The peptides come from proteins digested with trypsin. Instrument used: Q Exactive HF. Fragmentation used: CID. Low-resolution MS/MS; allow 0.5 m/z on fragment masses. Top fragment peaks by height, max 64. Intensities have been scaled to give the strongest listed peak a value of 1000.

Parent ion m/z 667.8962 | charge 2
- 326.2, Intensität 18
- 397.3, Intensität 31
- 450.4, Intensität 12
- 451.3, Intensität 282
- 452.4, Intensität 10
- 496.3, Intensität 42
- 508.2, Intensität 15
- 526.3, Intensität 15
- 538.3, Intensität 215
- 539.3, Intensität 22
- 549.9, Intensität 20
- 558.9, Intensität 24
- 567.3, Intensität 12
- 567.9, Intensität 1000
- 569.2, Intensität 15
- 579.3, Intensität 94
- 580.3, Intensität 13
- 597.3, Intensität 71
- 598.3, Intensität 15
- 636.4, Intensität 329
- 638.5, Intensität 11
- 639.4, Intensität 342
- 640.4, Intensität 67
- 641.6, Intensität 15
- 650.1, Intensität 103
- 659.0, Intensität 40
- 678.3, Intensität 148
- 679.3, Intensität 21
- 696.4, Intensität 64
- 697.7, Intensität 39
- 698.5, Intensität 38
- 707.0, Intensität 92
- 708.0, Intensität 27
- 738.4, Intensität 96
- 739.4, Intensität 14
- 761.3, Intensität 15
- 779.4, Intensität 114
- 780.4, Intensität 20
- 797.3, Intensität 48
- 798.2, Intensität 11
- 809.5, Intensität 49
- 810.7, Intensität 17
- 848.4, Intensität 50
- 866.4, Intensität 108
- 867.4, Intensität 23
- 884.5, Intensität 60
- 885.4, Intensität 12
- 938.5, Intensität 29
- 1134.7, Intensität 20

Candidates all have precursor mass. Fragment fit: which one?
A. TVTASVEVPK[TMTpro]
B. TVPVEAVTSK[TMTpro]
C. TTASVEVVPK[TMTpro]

Candidate B. Compare the matched b and y ions: 5 for A, 14 for B and 3 for C.

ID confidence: firm, 99%
Peak labels:
mz,ion
451.3,y1
538.3,y2
639.4,y3
738.4,y4
809.5,y5
938.5,y6
1134.7,y8
567.9,y8++
397.3,b4
526.3,b5
597.3,b6
696.4,b7
797.3,b8
884.5,b9
558.9,y8-H2O++
579.3,b6-H2O
678.3,b7-H2O
779.4,b8-H2O
866.4,b9-H2O
659.0,parent-H2O++
452.4,y1 isotope
539.3,y2 isotope
580.3,b6-H2O isotope
598.3,b6 isotope
640.4,y3 isotope
679.3,b7-H2O isotope
739.4,y4 isotope
780.4,b8-H2O isotope
798.2,b8 isotope
867.4,b9-H2O isotope
885.4,b9 isotope